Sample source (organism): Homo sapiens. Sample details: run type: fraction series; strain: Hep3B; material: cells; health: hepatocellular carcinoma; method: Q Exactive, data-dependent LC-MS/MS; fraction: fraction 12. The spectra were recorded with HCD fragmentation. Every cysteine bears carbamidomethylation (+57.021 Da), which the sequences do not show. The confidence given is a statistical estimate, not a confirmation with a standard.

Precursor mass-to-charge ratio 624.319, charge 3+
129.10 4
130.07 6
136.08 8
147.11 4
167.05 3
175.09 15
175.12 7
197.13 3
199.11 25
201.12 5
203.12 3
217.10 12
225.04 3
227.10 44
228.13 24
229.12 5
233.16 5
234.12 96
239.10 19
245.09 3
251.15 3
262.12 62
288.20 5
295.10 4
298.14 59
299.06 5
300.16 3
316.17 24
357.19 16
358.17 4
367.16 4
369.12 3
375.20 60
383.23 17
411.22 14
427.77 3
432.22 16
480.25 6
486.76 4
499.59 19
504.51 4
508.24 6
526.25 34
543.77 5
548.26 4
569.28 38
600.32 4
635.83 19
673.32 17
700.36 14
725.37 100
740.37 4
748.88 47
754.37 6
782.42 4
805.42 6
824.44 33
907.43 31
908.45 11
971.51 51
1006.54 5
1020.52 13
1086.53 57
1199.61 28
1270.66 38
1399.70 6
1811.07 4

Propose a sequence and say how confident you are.
NFLPEALDFVGVHQER - 0.99

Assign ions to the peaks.
y6 725.37 | a2 234.12 | b2 262.12 | b3 375.20 | internal-PEA 298.14 | y9 1086.53 | y8 971.51 | y13++ 748.88 | internal-PE 227.10 | y4 569.28 | y11 1270.66 | internal-PEALD 526.25 | y7 824.44 | y10 1199.61 | internal-PE-CO 199.11 | y11++ 635.83 | y13+++ 499.59 | internal-PEALDF 673.32 | y3 432.22 | b3-H2O 357.19 | internal-LPEA 411.22 | y12++ 700.36 | y1 175.12 | y14++ 805.42 | y12 1399.70 | y9++ 543.77 | internal-LD 229.12 | internal-LD-CO 201.12 | y13-NH3++ 740.37 | y10++ 600.32 | b3-NH3 358.17 | b2-NH3 245.09 | internal-ALD 300.16